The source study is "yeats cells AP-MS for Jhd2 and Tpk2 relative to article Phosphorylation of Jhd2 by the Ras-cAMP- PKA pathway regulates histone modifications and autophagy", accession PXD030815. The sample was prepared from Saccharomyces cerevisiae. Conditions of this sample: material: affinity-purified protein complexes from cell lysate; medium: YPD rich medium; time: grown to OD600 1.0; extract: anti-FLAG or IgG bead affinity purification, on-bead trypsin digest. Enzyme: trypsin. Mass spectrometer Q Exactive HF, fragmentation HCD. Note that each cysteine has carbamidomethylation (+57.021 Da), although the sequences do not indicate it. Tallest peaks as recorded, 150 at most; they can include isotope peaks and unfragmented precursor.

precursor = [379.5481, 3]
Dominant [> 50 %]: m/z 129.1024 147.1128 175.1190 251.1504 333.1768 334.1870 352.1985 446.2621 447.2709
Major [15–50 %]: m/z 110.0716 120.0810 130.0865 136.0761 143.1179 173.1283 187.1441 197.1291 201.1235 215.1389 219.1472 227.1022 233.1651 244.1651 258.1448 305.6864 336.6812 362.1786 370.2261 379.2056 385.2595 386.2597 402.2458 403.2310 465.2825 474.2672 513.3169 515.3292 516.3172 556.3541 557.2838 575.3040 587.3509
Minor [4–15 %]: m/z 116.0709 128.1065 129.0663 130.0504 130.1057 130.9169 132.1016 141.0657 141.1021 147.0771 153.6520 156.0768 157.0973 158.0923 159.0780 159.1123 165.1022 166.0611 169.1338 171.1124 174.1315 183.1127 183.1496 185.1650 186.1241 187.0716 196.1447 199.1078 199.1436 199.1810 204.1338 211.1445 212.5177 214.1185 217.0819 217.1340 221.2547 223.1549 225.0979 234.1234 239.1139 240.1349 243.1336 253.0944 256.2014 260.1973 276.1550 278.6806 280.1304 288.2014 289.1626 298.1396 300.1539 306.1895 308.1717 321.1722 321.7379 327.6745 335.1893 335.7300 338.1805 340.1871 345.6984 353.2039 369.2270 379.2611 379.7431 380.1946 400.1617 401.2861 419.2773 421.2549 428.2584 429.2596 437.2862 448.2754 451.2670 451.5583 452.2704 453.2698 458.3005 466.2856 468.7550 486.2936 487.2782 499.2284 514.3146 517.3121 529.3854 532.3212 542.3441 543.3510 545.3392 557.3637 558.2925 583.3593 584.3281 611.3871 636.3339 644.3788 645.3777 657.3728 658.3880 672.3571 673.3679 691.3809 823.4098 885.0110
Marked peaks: 147.1128 y1 +K, 276.1550 y2 +E, 333.1768 y3 +G, 446.2621 y4 +I, 575.3040 y5 +E, 672.3571 y6 +P, 336.6812 y6++, 251.1504 b2 +IH, 352.1985 b3 +T, 465.2825 b4 +I, 691.3809 b6 +PE, 129.1024 y1-H2O, 130.0865 y1-NH3, 258.1448 y2-H2O, 327.6745 y6-H2O++, 334.1870 b3-H2O, 447.2709 b4-H2O, 223.1549 a2, 437.2862 a4, 300.1539 internal EIG, 340.1871 internal IPE, 453.2698 internal IPEI, 110.0716 immonium H, 130.1057 y1-H2O iso1, 335.1893 b3-H2O iso1, 353.2039 b3 iso1, 448.2754 b4-H2O iso1, 466.2856 b4 iso1
Top hit: IHTIPEIGEK - 99%
Explained intensity: 37%; Bonds covered: 8 of 9; From protein: Ribonucleoside-diphosphate reductase small chain 1 (RNR2, P09938); Residues: 204-213; Organism: Saccharomyces cerevisiae